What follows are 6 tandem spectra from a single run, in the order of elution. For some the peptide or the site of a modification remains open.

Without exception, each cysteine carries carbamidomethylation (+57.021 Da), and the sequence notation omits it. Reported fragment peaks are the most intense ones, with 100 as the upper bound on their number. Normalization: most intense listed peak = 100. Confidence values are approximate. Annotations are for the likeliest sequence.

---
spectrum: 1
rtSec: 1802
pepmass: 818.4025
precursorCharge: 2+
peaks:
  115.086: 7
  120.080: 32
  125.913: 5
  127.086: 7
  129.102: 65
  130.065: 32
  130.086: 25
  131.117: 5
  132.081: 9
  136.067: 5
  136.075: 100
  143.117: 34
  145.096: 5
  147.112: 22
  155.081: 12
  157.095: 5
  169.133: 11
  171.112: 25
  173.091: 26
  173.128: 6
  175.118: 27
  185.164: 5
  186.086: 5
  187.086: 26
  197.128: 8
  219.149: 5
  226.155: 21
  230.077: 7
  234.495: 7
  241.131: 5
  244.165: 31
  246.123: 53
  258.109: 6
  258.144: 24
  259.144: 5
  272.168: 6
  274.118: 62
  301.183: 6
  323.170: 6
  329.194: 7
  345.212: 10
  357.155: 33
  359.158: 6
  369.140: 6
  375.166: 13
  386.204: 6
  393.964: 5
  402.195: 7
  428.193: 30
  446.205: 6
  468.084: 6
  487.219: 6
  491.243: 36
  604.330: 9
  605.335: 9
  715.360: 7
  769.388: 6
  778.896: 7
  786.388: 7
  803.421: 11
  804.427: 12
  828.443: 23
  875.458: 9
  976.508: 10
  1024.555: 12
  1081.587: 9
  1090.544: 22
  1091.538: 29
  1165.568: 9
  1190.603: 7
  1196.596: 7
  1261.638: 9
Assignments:
| m/z | ion |
|---|---|
| 129.10 | y1-H2O |
| 274.12 | b2 |
| 246.12 | a2 |
| 491.24 | y4 |
| 357.16 | b3-H2O |
| 428.19 | b4-H2O |
| 1091.54 | y10 |
| 130.09 | y1-NH3 |
| 258.14 | y2-NH3 |
| 147.11 | y1 |
| 375.17 | b3 |
| 976.51 | y9 |
| 875.46 | y8 |
| 1261.64 | y12 |
| 604.33 | y5 |
| 715.36 | y6-H2O |
| 786.39 | y7-H2O |
| 1190.60 | y11 |
| 386.20 | y3-H2O |
| 446.21 | b4 |
| 359.16 | int. DTAA |
Peptide call: SWTAVDTAAQ[Deamidated]ISEQK
How sure: 65%
Runners-up: SWTAVDTAAQISEQK at M+1 (25%)

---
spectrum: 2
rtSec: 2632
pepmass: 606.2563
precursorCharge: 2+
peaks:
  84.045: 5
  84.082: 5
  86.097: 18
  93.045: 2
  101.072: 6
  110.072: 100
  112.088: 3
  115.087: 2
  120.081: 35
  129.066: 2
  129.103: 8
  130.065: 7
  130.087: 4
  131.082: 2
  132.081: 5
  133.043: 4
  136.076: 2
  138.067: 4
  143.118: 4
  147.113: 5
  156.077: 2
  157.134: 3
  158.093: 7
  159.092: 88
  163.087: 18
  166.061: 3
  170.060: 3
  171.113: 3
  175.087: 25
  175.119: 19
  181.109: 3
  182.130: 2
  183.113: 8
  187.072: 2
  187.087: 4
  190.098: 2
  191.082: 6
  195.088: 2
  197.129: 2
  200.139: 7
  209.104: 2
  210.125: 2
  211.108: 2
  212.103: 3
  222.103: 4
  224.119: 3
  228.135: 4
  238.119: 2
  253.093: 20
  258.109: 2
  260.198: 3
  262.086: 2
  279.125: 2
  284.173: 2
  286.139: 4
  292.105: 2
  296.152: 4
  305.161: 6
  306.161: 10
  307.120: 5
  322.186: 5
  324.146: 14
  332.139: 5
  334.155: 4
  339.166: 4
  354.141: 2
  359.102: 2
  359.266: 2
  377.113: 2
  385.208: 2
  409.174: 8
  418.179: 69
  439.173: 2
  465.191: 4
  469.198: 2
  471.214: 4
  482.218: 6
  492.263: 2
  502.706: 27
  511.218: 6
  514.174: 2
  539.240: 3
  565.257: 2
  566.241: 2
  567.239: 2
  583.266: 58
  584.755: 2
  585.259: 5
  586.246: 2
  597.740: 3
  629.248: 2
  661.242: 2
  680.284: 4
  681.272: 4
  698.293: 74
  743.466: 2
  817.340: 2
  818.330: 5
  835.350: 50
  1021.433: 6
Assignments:
| m/z | ion |
|---|---|
| 110.07 | H immonium |
| 159.09 | W immonium |
| 698.29 | y5 |
| 418.18 | y6++ |
| 583.27 | y4 |
| 835.35 | y6 |
| 120.08 | F immonium |
| 502.71 | y7-NH3++ |
| 253.09 | int. HD |
| 175.12 | y1 |
| 163.09 | a1 |
| 324.15 | int. WH |
| 409.17 | y6-H2O++ |
| 158.09 | y1-NH3 |
| 191.08 | b1 |
| 511.22 | y7++ |
| 482.22 | y3 |
| 305.16 | y2-NH3 |
| 1021.43 | y7 |
| 322.19 | y2 |
| 818.33 | y6-NH3 |
| 680.28 | y5-H2O |
| 681.27 | y5-NH3 |
| 296.15 | int. WH-CO |
| 133.04 | C(cam) immonium |
| 465.19 | y3-NH3 |
| 112.09 | R-NH3 immonium |
| 597.74 | precursor-NH3++ |
| 359.10 | int. DTC-H2O |
| 817.34 | y6-H2O |
| 439.17 | int. WHD |
| 262.09 | int. TC |
| 565.26 | y4-H2O |
| 566.24 | y4-NH3 |
| 514.17 | int. HDTC |
| 629.25 | b4 |
| 377.11 | int. DTC |
| 354.14 | int. HDT |
Peptide call: [Carbamyl]-FWHDTCFR
How sure: 99%
Formula: C55H70N16O14S | Explained intensity: 73%

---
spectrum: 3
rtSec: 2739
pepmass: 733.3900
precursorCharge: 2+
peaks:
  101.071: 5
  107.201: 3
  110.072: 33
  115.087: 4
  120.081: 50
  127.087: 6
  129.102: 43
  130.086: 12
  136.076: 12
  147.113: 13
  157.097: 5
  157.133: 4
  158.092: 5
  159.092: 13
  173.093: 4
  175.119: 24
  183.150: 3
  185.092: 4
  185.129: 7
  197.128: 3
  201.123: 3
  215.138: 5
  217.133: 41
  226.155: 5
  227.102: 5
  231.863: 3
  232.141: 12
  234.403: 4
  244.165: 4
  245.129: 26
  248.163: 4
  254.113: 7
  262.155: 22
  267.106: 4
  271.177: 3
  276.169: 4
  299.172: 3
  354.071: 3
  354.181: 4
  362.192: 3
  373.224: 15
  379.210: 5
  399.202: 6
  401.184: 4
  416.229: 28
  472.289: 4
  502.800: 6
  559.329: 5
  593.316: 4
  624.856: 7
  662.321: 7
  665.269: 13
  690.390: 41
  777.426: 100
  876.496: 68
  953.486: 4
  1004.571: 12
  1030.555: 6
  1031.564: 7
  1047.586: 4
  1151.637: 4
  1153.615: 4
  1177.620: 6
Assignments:
| m/z | ion |
|---|---|
| 777.43 | y7 |
| 876.50 | y8 |
| 120.08 | F immonium |
| 690.39 | y6 |
| 217.13 | int. PF-CO |
| 245.13 | int. PF |
| 175.12 | y1 |
| 373.22 | int. PFK |
| 1004.57 | y9 |
| 232.14 | y2 |
| 624.86 | y11++ |
| 502.80 | y9++ |
| 158.09 | y1-NH3 |
| 215.14 | int. LT |
| 379.21 | y3 |
| 157.10 | int. SP-CO |
| 472.29 | int. PFKV |
| 276.17 | int. FK |
| 185.09 | int. SP |
| 1151.64 | y10 |
| 197.13 | int. LT-H2O |
Peptide call: [Carbamyl]-SSPFKVSPLTFGR
How sure: 90%
Formula: C67H104N18O19 | Explained intensity: 57%

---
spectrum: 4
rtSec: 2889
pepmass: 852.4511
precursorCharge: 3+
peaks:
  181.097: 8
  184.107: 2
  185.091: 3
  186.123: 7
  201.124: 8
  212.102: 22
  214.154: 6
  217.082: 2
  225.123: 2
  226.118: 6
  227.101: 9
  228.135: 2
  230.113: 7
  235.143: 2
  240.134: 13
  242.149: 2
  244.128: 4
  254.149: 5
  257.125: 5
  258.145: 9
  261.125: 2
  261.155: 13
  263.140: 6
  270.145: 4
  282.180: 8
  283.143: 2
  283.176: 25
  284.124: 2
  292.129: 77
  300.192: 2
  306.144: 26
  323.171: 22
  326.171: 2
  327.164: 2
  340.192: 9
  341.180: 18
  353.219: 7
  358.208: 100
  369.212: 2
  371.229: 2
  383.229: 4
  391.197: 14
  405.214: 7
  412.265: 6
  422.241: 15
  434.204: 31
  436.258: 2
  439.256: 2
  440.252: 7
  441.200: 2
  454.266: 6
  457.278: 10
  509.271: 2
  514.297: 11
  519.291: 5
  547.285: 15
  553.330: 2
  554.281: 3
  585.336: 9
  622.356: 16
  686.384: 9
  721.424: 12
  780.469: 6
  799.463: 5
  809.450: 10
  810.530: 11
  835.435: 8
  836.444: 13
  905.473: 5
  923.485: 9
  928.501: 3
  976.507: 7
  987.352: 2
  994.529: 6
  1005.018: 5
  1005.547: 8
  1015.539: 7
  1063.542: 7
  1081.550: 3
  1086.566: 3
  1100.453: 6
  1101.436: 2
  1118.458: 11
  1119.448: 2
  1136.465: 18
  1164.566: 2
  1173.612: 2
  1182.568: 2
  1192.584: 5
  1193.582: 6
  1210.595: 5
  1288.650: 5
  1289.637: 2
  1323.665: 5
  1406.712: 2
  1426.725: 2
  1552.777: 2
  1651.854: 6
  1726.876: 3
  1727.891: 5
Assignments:
| m/z | ion |
|---|---|
| 358.21 | y3 |
| 434.20 | b3 |
| 306.14 | b2 |
| 283.18 | int. PGK |
| 212.10 | int. TAG-H2O |
| 341.18 | y3-NH3 |
| 622.36 | int. PGKPEI |
| 547.29 | b4 |
| 261.16 | y2 |
| 514.30 | y5 |
| 457.28 | y4 |
| 686.38 | y7 |
| 585.34 | y6 |
| 1015.54 | y10 |
| 405.21 | int. YQI |
| 440.25 | y4-NH3 |
| 230.11 | int. TAG |
| 1288.65 | y13 |
| 799.46 | y8 |
| 1005.02 | y20++ |
| 1727.89 | y17 isotope |
| 254.15 | int. GVP |
| 519.29 | a4 |
| 244.13 | y2-NH3 |
| 1726.88 | y17 |
| 928.50 | y9 |
| 1086.57 | y11 |
| 554.28 | int. PEIVD |
| 439.26 | int. PEIV |
| 509.27 | int. PGKPE |
| 1173.61 | y12 |
| 228.14 | int. AGV |
Peptide call: [Carbamyl]-VYQIPGKPEIVDSASELTAGVPNK
How sure: 99%
Formula: C113H183N29O38 | Explained intensity: 45%

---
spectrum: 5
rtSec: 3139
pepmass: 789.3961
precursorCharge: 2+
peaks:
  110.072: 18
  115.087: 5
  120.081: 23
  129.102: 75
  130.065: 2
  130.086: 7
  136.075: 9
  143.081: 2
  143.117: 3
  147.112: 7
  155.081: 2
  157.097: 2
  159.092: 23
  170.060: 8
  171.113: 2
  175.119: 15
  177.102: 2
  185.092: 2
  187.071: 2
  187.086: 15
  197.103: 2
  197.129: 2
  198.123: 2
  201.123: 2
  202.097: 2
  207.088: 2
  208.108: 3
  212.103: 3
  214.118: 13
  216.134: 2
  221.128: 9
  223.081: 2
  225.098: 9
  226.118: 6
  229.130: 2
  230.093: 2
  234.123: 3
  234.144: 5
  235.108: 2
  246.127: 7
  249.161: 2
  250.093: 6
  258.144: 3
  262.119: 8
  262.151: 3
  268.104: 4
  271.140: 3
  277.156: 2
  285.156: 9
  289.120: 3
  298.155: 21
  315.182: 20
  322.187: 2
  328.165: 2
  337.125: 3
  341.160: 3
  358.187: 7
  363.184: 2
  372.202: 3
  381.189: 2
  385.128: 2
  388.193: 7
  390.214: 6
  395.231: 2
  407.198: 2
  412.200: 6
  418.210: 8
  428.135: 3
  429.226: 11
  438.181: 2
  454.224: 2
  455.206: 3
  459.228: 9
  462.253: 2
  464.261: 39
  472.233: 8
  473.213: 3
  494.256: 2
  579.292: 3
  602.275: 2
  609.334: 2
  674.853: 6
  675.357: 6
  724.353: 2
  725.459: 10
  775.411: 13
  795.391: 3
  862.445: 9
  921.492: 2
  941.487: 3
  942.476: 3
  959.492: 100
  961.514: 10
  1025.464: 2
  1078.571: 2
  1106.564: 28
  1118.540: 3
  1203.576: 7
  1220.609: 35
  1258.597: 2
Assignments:
| m/z | ion |
|---|---|
| 959.49 | y9 |
| 464.26 | y4 |
| 1220.61 | y11 |
| 1106.56 | y10 |
| 159.09 | W immonium |
| 120.08 | F immonium |
| 175.12 | y1 |
| 775.41 | y7 |
| 862.45 | y8 |
| 262.12 | int. NF |
| 472.23 | b3 |
| 358.19 | b2 |
| 1203.58 | y11-NH3 |
| 675.36 | y12++ isotope |
| 674.85 | y12++ |
| 390.21 | int. KNF |
| 115.09 | int. AA-CO |
| 941.49 | y9-H2O |
| 942.48 | y9-NH3 |
| 455.21 | b3-NH3 |
| 234.12 | int. NF-CO |
| 579.29 | y5 |
| 341.16 | b2-NH3 |
| 157.10 | int. PS-CO |
| 143.08 | int. AA |
| 197.13 | int. PV |
| 602.28 | b4-NH3 |
| 454.22 | b3-H2O |
| 202.10 | a1 |
| 322.19 | y2 |
| 230.09 | b1 |
| 187.07 | int. DA |
| 185.09 | int. PS |
Peptide call: [Carbamyl]-WKNFPSPVDAAFR
How sure: 99%
Formula: C74H104N20O19 | Explained intensity: 48%

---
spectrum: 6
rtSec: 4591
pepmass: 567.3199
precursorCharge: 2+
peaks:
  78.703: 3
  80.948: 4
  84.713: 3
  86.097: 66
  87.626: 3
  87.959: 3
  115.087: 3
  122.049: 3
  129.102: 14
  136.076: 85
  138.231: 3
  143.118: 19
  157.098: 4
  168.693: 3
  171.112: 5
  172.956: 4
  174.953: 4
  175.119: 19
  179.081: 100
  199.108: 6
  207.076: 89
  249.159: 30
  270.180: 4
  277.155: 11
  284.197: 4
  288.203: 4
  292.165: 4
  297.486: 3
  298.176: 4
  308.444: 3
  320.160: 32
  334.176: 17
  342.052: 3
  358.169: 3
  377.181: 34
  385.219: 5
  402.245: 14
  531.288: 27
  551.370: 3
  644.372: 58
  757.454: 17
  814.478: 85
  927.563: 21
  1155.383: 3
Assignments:
| m/z | ion |
|---|---|
| 179.08 | a1 |
| 207.08 | b1 |
| 136.08 | Y immonium |
| 814.48 | y7 |
| 86.10 | L/I immonium |
| 644.37 | y5 |
| 377.18 | b3 |
| 320.16 | b2 |
| 531.29 | y4 |
| 927.56 | y8 |
| 143.12 | int. LG-CO |
| 175.12 | y1 |
| 757.45 | y6 |
| 402.25 | y3 |
| 385.22 | y3-NH3 |
| 171.11 | int. LG |
| 284.20 | int. LGL |
| 292.17 | a2 |
| 288.20 | y2 |
Peptide call: [Carbamyl]-YLGLLENLR
How sure: 99%
Formula: C51H84N14O15 | Explained intensity: 83%

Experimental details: Organism: Homo sapiens. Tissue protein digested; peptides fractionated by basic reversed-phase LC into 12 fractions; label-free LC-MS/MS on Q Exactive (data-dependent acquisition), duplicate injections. Experimental condition: material: lung tissue; clinical group: adjacent non-tumor lung; method: label-free LC-MS/MS, Q Exactive, basic reversed-phase fractionation; fraction: bRPLC fraction 12. Protein digestion was performed with trypsin. Dissociation method: HCD.